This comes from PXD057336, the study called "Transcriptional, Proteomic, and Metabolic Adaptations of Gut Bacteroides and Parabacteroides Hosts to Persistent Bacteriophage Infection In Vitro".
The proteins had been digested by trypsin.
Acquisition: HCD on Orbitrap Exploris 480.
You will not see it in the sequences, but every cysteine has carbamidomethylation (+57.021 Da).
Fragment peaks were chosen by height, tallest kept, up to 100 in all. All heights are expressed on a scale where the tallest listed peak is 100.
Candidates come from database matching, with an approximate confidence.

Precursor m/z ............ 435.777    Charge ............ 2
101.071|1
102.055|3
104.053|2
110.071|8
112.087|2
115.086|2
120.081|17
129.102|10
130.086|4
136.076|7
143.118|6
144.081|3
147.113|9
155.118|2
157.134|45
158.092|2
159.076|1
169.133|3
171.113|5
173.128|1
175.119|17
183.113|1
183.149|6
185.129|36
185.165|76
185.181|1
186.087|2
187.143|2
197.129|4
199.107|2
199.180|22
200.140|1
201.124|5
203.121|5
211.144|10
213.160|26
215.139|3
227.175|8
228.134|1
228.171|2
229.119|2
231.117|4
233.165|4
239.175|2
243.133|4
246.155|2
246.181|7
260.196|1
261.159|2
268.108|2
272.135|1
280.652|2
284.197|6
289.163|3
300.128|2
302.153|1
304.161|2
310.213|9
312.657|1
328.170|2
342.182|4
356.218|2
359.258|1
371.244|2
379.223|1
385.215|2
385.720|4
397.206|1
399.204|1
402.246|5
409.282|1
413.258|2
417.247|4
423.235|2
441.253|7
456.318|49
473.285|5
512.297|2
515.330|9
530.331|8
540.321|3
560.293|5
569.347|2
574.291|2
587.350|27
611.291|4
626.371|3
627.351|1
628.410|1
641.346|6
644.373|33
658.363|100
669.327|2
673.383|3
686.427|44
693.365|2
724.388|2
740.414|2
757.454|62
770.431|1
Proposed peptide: LAVMPLVK
Certainty: very strong, 99%
Calculated monoisotopic mass: 869.5408 Da
Matched intensity: 39%
Bonds covered: 7 of 7
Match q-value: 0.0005
Measured neutral mass: 869.539 Da
Fragment annotation:
- 104.053: M immonium
- 129.102: y1-H2O
- 130.086: y1-NH3
- 147.113: y1
- 157.134: a2
- 185.129: b2
- 228.171: y2-H2O
- 246.181: y2
- 284.197: b3
- 302.153: AVM internal
- 310.213: PLV internal
- 328.170: VMP internal
- 342.182: MPL internal
- 359.258: y3
- 399.204: AVMP internal
- 441.253: VMPL internal
- 456.318: y4
- 512.297: b5
- 587.350: y5
- 686.427: y6
- 757.454: y7